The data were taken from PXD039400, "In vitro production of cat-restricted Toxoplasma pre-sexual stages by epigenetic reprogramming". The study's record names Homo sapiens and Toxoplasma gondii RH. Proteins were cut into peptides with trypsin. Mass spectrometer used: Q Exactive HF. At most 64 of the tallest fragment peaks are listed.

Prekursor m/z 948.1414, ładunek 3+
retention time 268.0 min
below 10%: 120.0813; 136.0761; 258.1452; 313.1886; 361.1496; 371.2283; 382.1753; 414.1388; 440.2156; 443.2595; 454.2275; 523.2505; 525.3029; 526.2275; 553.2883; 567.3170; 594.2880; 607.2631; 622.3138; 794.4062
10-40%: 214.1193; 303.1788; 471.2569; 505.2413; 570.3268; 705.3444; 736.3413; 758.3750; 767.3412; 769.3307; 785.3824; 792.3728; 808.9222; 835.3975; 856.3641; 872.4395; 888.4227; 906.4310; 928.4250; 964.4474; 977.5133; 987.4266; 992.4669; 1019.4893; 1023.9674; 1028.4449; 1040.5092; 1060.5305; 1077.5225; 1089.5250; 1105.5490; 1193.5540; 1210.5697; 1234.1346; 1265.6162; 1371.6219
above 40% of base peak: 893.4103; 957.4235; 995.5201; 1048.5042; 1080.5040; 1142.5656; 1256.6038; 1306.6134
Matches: {"VNVSGLILAGSADFKNDLATSGM(ox)FDQR": 0.90}
Formula: C122H196N34O42S
Calculated mass: 2841.3967 Da
Mass error: +2.0 ppm
Cleavages seen: 10 of 26
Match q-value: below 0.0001
Precursor neutral mass: 2841.402 Da
Stretches of unproven order: V1-N2, S4-L6, A9-L18, G22-D25, Q26-R27
Peak labels: [(303.1788, "y(2) +QR"), (769.3307, "y(6)"), (856.3641, "y(7) +S"), (957.4235, "y(8) +T"), (1028.4449, "y(9) +A"), (1023.9674, "y(19) 2+"), (1080.5040, "y(20) 2+ +L"), (1265.6162, "y(24) 2+"), (214.1193, "b(2) +VN"), (313.1886, "b(3) +V"), (570.3268, "b(6) +SGL"), (893.4103, "y(8)-CH4SO"), (964.4474, "y(9)-CH4SO"), (1306.6134, "y(12)-CH4SO"), (1048.5042, "y(20)-CH4SO 2+"), (1256.6038, "y(24)-H2O 2+"), (440.2156, "b(5)-NH3"), (258.1452, "int SGL"), (371.2283, "int SGLI"), (471.2569, "int KNDL"), (505.2413, "int DFKN"), (120.0813, "immonium F")]